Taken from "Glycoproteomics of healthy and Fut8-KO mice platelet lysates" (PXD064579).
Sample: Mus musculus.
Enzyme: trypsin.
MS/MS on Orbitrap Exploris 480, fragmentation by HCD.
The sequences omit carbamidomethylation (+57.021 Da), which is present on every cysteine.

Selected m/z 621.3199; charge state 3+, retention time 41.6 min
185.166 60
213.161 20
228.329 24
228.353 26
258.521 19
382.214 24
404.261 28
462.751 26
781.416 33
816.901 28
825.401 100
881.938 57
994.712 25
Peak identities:
a2 185.166
b2 213.161
y6-18^2 382.214
y3 404.261
y6 781.416
y12^2 825.401
y13^2 881.938
Putative peptide: VIYRQYEEETFTKR 0.90
Formula: C84H128N22O26
Monoisotopic mass: 1860.9370 Da
Intensity explained: 69%
Cleavages seen: 4 of 13
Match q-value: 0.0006
Organism: Mus musculus
Neutral mass: 1860.938 Da